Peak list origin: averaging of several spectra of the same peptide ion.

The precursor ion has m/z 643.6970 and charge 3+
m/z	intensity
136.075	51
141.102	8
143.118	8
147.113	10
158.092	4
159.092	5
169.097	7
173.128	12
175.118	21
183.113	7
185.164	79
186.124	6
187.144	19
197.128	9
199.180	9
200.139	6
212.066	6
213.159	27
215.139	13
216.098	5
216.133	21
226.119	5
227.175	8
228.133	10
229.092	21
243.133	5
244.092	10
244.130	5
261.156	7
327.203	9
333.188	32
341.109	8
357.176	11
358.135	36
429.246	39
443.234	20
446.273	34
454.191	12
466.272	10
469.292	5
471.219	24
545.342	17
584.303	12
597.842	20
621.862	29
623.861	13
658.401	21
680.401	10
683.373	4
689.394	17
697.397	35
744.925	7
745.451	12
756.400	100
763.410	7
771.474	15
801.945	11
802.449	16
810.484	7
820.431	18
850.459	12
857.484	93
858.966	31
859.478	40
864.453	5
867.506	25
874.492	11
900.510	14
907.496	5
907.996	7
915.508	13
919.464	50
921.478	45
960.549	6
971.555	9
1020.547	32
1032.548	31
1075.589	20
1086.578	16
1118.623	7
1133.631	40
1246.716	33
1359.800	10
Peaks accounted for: 429.246 -> y4-NH3; 697.397 -> b7; 446.273 -> y4; 867.506 -> b9; 175.118 -> y1; 545.342 -> y5; 584.303 -> b12-NH3^2; 745.451 -> y7; 810.484 -> b8; 469.292 -> b5; 158.092 -> y1-NH3
Likeliest peptide: RLAAGIDLGTTN[Deamidated]SLVATVR [very strong, 99%]
Chemical formula: C82H145N25O28; Monoisotopic mass: 1928.0691 Da; Intensity explained: 13%; Protein's organism: Escherichia coli; Order not shown by the fragments: R1-G5, I6-D7, T10-N12, S13-L14, A16-V18

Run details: The analysed material came from Escherichia coli. Fragmentation method: HCD.